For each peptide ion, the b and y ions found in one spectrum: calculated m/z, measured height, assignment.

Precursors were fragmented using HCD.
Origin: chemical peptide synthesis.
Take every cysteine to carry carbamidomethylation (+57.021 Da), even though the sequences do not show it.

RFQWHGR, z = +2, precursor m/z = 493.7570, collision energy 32
175.119   84 "y1"
232.140   20 "y2"
304.177   8 "b2"
369.199   23 "y3"
378.190   27 "b5^2"
406.701   27 "b6^2"
415.706   25 "y6^2"
432.235   14 "b3"
555.279   25 "y4"
618.315   26 "b4"
683.337   31 "y5"
755.374   27 "b5"
812.395   56 "b6"
830.406   100 "y6"

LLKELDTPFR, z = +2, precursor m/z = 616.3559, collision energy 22
175.119   2 "y1"
227.175   10 "b2"
355.270   6 "b3"
419.240   8 "y3"
484.313   14 "b4"
503.272   100 "y8^2"
520.288   41 "y4"
559.814   16 "y9^2"
597.397   11 "b5"
635.315   20 "y5"
712.424   30 "b6"
748.399   22 "y6"
813.472   4 "b7"
877.441   37 "y7"
1005.536   18 "y8"

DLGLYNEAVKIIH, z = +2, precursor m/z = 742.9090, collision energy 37
156.077   74 "y1"
229.118   47 "b2"
269.161   20 "y2"
286.140   100 "b3"
382.245   8 "y3"
399.224   12 "b4"
462.269   3 "y8^2"
510.340   17 "y4"
543.801   4 "y9^2"
562.287   3 "b5"
609.408   7 "y5"
628.854   2 "y11^2"
680.445   8 "y6"
805.373   2 "b7"
809.488   6 "y7"
876.410   2 "b8"
923.531   10 "y8"
975.478   1 "b9"
1086.594   8 "y9"
1199.678   1 "y10"
1216.657   2 "b11"
1256.700   2 "y11"

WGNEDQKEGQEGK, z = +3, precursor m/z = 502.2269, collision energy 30
147.113   6 "y1"
204.134   28 "y2"
244.108   3 "b2"
333.177   8 "y3"
358.151   2 "b3"
388.201   9 "y7^2"
452.230   17 "y8^2"
461.235   3 "y4"
487.194   2 "b4"
509.744   14 "y9^2"
518.257   29 "y5"
522.723   1 "b9^2"
574.265   11 "y10^2"
602.221   5 "b5"
631.286   18 "y11^2"
647.299   38 "y6"
659.797   100 "y12^2"
730.279   1 "b6"
775.394   11 "y7"
903.453   3 "y8"
1018.480   4 "y9"

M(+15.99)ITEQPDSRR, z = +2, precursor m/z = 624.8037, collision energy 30
175.119   42 "y1"
261.127   15 "b2"
362.174   14 "b3"
379.699   48 "y6^2"
418.252   100 "y3"
494.744   18 "y8^2"
619.276   27 "b5"
630.332   18 "y5"
988.481   10 "y8"

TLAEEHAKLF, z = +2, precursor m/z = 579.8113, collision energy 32
166.086   25 "y1"
215.139   79 "b2"
279.170   20 "y2"
286.176   16 "b3"
308.184   2 "y5^2"
372.706   3 "y6^2"
407.265   15 "y3"
415.219   4 "b4"
437.227   5 "y7^2"
440.730   7 "b8^2"
472.745   38 "y8^2"
478.302   14 "y4"
497.272   12 "b9^2"
529.287   13 "y9^2"
544.261   2 "b5"
615.361   21 "y5"
681.320   11 "b6"
744.404   18 "y6"
752.357   14 "b7"
873.446   21 "y7"
880.452   23 "b8"
944.484   100 "y8"
993.536   5 "b9"
1057.568   4 "y9"

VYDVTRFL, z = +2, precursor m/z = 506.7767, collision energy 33
263.139   9 "b2"
279.170   2 "y2"
378.166   10 "b3"
435.271   3 "y3"
536.319   20 "y4"
635.388   31 "y5"
734.383   2 "b6"
750.414   100 "y6"
913.478   29 "y7"

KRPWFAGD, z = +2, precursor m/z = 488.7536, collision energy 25
134.045   27 "y1"
191.066   71 "y2"
262.103   34 "y3"
285.203   43 "b2"
358.206   14 "b5^2"
393.724   100 "b6^2"
409.172   15 "y4"
422.235   66 "b7^2"
568.335   20 "b4"
692.304   52 "y6"
715.404   50 "b5"
786.441   59 "b6"
843.462   13 "b7"
848.405   12 "y7"